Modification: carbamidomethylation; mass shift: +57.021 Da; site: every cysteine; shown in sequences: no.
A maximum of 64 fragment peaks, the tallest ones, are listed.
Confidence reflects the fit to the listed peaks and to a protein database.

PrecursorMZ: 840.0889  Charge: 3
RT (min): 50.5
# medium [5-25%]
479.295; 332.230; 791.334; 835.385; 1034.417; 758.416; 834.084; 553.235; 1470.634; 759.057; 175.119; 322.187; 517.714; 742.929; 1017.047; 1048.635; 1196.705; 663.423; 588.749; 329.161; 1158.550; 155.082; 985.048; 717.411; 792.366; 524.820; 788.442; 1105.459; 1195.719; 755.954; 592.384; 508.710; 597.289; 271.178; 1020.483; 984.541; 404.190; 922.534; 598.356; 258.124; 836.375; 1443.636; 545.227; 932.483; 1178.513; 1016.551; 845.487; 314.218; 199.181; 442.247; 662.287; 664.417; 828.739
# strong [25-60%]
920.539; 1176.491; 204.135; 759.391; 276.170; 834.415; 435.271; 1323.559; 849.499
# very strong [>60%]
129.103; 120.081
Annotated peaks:
| m/z | ion |
|---|---|
| 204.135 | y2 +GK |
| 332.230 | y3 +K |
| 479.295 | y4 +F |
| 592.384 | y5 +I |
| 663.423 | y6 +A |
| 849.499 | y7 +W |
| 920.539 | y8 +A |
| 1048.635 | y9 +K |
| 524.820 | y9++ |
| 1195.719 | y10 +F |
| 598.356 | y10++ |
| 742.929 | y13++ +AAF |
| 759.057 | y19+++ |
| 791.334 | b6 |
| 1034.417 | b8 +QD |
| 517.714 | b8++ |
| 1105.459 | b9 +A |
| 553.235 | b9++ |
| 1176.491 | b10 +A |
| 588.749 | b10++ |
| 1323.559 | b11 +F |
| 662.287 | b11++ |
| 1470.634 | b12 +F |
| 835.385 | b14++ +KA |
| 1020.483 | b17++ +WAI |
| 129.103 | y1-H2O |
| 314.218 | y3-H2O |
| 508.710 | b8-H2O++ |
| 834.084 | p-H2O+++ |
| 834.415 | p-NH3+++ |
| 258.124 | internal-AW |
| 276.170 | internal-FK |
| 329.161 | internal-AWA |
| 442.247 | internal-AWAI |
| 120.081 | imm. F |
| 759.391 | y19+++ 13C |
Best match: QDFREDQDAAFFKAWAIFKGK (very strong, 99%)
Formula: C118H168N30O32 | Precursor mass error: +0.3 ppm | Share of listed intensity explained: 73% | Cleavages seen: 14 of 20 | From protein: Interferon regulatory factor 9 (IRF9, Q00978) | Position in protein: 48-68 | Precursor neutral mass: 2517.245 Da | Order not fixed by the main ion series: Q1-D2, F3-D6, Q7-D8, G20-K21

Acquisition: Sample origin: Homo sapiens. The digestion used trypsin. The data were collected using HCD fragmentation.